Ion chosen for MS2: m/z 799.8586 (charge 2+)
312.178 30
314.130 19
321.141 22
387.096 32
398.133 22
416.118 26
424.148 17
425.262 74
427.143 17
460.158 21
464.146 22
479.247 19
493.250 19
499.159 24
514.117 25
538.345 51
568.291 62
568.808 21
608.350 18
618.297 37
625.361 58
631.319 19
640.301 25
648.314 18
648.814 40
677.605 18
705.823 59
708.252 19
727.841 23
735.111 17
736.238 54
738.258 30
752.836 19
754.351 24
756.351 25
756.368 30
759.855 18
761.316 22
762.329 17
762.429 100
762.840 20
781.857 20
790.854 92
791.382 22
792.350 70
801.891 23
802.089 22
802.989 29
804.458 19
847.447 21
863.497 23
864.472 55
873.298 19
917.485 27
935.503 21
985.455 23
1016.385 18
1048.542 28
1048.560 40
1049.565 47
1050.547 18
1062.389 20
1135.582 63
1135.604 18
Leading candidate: STDC(+57.02)SNATHSLLHR
Match probability: 0.99
Modified residues: carbamidomethylation on C4; Intensity explained: 36%; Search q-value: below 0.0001; Observed mass: 1597.703 Da; Stretches of unproven order: N6-A7, H9-S10, H13-R14
Peak assignments:
312.178 30 y2
314.130 19 ?
321.141 22 ?
387.096 32 ?
398.133 22 ?
416.118 26 ?
424.148 17 ?
425.262 74 y3
427.143 17 ?
460.158 21 ?
464.146 22 b4
479.247 19 ?
493.250 19 ?
499.159 24 ?
514.117 25 ?
538.345 51 y4
568.291 62 y10^2
568.808 21 ?
608.350 18 y5-NH3
618.297 37 ?
625.361 58 ?
631.319 19 ?
640.301 25 ?
648.314 18 y11^2
648.814 40 ?
677.605 18 ?
705.823 59 y12^2
708.252 19 ?
727.841 23 ?
735.111 17 ?
736.238 54 ?
738.258 30 ?
752.836 19 ?
754.351 24 ?
756.351 25 y13^2
756.368 30 ?
759.855 18 ?
761.316 22 ?
762.329 17 ?
762.429 100 y6
762.840 20 ?
781.857 20 ?
790.854 92 p-H2O^2
791.382 22 ?
792.350 70 ?
801.891 23 ?
802.089 22 ?
802.989 29 ?
804.458 19 ?
847.447 21 ?
863.497 23 y7
864.472 55 ?
873.298 19 ?
917.485 27 y8-NH3
935.503 21 ?
985.455 23 ?
1016.385 18 ?
1048.542 28 ?
1048.560 40 y9
1049.565 47 y9 M+1
1050.547 18 ?
1062.389 20 ?
1135.582 63 ?
1135.604 18 y10

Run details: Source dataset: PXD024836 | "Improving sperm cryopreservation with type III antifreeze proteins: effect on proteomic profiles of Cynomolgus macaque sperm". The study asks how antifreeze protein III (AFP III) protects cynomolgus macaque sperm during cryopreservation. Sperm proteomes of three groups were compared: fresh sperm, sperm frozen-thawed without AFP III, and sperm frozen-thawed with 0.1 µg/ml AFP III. Conditions of this sample: organism: Macaca fascicularis; material: sperm. Protein digestion was performed with trypsin. Instrument for these spectra: timsTOF Pro.